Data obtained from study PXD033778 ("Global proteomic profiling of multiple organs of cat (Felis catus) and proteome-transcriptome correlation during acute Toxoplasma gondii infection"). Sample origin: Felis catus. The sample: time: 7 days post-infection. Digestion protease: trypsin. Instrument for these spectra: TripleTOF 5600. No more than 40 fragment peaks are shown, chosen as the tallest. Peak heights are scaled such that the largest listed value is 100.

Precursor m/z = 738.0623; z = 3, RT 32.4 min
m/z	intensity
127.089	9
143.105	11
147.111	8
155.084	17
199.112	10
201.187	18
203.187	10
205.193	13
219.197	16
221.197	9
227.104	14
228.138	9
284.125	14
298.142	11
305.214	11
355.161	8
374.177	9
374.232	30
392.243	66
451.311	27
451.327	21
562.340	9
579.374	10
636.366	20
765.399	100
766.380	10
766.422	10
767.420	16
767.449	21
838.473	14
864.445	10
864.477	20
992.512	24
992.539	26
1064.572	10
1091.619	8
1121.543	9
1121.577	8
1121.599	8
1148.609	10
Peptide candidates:
1) [iTRAQ8plex]-SPFEVQVGPEAGMQK[iTRAQ8plex] (99%)
Bond coverage: 11 of 14
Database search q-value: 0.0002
Residues whose order the peaks leave open: P2-F3, P9-E10, G12-M13
Fragment annotation:
451.311 → y1 +K[iTRAQ8plex]
579.374 → y2 +Q
767.449 → y4 +GM
838.473 → y5 +A
1064.572 → y7 +PE
1121.599 → y8 +G
392.243 → b1 +[iTRAQ8plex]-S
636.366 → b3 +PF
765.399 → b4 +E
864.477 → b5 +V
992.539 → b6 +Q
1091.619 → b7 +V
1148.609 → b8 +G
562.340 → y2-NH3
227.104 → internal-PE
284.125 → internal-GPE
298.142 → internal-PEA
355.161 → internal-GPEA
305.214 → cleaved tag